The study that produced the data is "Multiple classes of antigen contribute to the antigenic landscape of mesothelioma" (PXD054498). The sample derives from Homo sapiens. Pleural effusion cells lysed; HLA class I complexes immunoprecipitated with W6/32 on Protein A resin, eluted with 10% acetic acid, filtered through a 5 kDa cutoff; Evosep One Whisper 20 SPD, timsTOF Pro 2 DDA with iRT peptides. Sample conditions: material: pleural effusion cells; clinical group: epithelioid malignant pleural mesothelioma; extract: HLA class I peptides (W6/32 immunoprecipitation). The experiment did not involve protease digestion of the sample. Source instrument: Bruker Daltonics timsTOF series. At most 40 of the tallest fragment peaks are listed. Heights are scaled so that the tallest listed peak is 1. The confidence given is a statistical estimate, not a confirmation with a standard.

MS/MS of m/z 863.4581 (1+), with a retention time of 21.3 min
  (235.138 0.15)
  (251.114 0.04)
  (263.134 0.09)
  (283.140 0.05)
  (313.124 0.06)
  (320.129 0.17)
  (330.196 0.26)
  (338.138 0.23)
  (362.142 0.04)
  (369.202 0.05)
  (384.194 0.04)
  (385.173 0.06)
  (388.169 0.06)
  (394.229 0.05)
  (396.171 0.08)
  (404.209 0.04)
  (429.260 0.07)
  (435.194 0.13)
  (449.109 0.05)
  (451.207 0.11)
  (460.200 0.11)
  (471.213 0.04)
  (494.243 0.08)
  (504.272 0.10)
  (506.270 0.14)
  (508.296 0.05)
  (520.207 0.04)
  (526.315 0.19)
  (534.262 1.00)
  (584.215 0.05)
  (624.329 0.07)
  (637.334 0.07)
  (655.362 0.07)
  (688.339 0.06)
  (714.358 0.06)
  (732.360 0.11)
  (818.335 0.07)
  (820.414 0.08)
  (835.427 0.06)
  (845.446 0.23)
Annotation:
330.196,y3 +PTL
429.260,y4 +V
526.315,y5 +P
655.362,y6 +E
338.138,b3 +HAE
435.194,b4 +P
534.262,b5 +V
732.360,b7 +PT
508.296,y5-H2O
637.334,y6-H2O
714.358,b7-H2O
506.270,a5
845.446,parent-H2O
Proposed peptide: HAEPVPTL [near certain]
Chemical formula: C39H62N10O12 | Precursor mass error: -4.7 ppm | Matched intensity: 58% | Backbone bonds with an ion: 5 of 7 | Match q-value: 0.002 | Source protein: Sialoadhesin (SIGLEC1, Q9BZZ2) | Location: 1489-1496 | Precursor neutral mass: 862.451 Da | Residues the ladder does not order: H1-A2, P6-T7